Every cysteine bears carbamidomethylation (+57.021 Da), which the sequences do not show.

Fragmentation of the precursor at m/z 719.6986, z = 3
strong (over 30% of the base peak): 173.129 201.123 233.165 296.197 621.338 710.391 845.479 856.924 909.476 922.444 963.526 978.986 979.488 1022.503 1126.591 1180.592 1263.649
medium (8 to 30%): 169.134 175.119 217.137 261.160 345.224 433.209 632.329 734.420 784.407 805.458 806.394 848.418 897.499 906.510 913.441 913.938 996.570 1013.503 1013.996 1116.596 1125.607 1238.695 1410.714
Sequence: ISIMTNSFHYGTAIFEGIR, 99%
Mods: none
Mass error: +0.7 ppm
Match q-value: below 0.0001
Organism: Aquifex aeolicus
Neutral mass: 2156.074 Da
Order not shown by the fragments: N6-S7, F15-E16, G17-I18
Identified fragments: 175.119 (y(1)), 345.224 (y(3)), 621.338 (y(5)), 734.420 (y(6)), 805.458 (y(7)), 906.510 (y(8)), 963.526 (y(9)), 1126.591 (y(10)), 1263.649 (y(11)), 632.329 (y(11)++), 1410.714 (y(12)), 806.394 (y(14)++), 856.924 (y(15)++), 922.444 (y(16)++), 978.986 (y(17)++), 1022.503 (y(18)++), 201.123 (b(2)), 848.418 (y(15)-NH3++), 913.441 (y(16)-H2O++), 913.938 (y(16)-NH3++), 1013.996 (y(18)-NH3++), 296.197 (b(3)-H2O), 173.129 (a(2)), 233.165 (internal-IF-CO), 261.160 (internal-IF), 433.209 (internal-SIMT), 979.488 (y(17)++ isotope)

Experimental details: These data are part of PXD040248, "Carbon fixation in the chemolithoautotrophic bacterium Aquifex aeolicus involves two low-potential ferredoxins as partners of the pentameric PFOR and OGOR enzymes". The specimen is from Aquifex aeolicus. Sample details: strain: VF5; material: cells; medium: SME mineral medium with thiosulfate under H2/CO2; time: late exponential phase; extract: total protein extract (5% SDS), S-Trap digestion. Proteins were cut into peptides with trypsin. Data were collected with HCD fragmentation on Q Exactive.